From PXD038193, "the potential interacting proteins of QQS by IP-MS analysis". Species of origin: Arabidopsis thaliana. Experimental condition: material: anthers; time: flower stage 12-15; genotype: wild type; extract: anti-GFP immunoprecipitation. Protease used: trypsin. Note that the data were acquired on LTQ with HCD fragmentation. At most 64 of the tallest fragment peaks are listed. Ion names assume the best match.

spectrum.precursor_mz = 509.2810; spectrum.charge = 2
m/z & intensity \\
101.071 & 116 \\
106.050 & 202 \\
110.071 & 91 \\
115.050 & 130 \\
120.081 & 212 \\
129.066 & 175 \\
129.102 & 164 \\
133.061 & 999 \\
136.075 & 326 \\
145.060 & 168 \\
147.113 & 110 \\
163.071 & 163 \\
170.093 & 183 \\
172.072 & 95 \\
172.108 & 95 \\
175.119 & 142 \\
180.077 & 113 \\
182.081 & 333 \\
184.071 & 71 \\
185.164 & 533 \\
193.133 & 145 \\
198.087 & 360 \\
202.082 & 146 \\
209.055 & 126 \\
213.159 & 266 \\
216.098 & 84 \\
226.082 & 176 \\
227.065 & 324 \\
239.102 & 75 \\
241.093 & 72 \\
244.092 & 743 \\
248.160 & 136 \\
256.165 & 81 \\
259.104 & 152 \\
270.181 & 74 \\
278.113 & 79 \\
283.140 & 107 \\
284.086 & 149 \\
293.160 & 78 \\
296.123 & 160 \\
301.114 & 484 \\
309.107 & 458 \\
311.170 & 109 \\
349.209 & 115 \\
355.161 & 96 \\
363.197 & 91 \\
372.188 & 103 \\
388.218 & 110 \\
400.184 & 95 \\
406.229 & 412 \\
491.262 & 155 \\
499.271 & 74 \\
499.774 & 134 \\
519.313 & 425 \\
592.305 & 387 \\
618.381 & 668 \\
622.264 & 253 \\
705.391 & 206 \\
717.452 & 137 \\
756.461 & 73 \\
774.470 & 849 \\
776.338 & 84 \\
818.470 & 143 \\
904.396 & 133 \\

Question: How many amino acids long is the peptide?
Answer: It has 10 residues.

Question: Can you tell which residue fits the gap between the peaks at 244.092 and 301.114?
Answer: gap=57.022; residue=glycine (G); residue mass=57.021

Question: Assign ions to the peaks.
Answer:
147.11,y1+
248.16,y2+
349.21,y3+
406.23,y4+
519.31,y5+
618.38,y6+
717.45,y7+
774.47,y8+
244.09,b2+
301.11,b3+
400.18,b4+
129.10,y1-H2O+
388.22,y4-H2O+
756.46,y8-H2O+
226.08,b2-H2O+
227.07,b2-NH3+
284.09,b3-NH3+
216.10,a2+
372.19,a4+
256.17,int. GVV
270.18,int. VLG
101.07,imm Q

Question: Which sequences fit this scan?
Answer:
* DQGVVLGTTK, near certain, 99%

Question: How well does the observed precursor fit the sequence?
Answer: Theory gives m/z 509.2824; the error is then -2.7 ppm.

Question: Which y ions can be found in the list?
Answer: y1, y2, y3, y4, y5, y6, y7 and y8.